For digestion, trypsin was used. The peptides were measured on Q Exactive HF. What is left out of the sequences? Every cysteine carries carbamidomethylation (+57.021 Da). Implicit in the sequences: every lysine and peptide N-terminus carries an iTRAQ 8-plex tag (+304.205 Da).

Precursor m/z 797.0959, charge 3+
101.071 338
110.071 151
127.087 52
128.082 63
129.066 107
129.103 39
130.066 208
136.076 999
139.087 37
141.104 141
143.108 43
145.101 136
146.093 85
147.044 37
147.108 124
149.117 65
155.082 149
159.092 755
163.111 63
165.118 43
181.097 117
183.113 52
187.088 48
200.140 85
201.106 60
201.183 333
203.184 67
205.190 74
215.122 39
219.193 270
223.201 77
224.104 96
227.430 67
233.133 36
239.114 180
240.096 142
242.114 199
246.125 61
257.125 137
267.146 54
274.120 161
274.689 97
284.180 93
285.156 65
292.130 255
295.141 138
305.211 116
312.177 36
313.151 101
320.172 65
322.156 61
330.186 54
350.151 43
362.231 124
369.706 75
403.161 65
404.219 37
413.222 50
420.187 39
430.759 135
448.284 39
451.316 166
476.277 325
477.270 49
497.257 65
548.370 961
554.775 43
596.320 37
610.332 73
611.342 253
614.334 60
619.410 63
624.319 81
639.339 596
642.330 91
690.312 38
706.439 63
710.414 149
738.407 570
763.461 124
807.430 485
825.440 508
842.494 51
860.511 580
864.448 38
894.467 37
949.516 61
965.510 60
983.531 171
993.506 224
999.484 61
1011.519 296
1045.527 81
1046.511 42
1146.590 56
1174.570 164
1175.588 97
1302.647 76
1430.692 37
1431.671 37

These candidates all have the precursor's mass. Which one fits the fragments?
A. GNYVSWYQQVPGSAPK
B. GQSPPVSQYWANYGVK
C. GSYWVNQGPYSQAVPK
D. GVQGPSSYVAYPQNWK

GNYVSWYQQVPGSAPK, candidate A. Series b and y, matched ions: 17 for A, 2 for B, 5 for C and 2 for D.

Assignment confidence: high
Fragment ions:
immonium Q: 101.071
int PG-28: 127.087
immonium Y: 136.076
int PG: 155.082
immonium W: 159.092
int PGS-18: 224.104
int PGS: 242.114
int SW-28: 246.125
int QQ: 257.125
int SW: 274.120
y2(2+): 274.689
int YQ: 292.130
cleaved tag: 305.211
int PGSA: 313.151
int WY-28: 322.156
int WY: 350.151
b1: 362.231
int YQQ: 420.187
y6(2+): 430.759
a2: 448.284
y1: 451.316
b2: 476.277
y2: 548.370
a3: 611.342
y3: 619.410
b3: 639.339
y4: 706.439
a4: 710.414
b4: 738.407
y5: 763.461
b5-18: 807.430
b5: 825.440
y6-18: 842.494
y6: 860.511
b6-18: 993.506
b6: 1011.519
a7: 1146.590
b7: 1174.570
b8: 1302.647
b9: 1430.692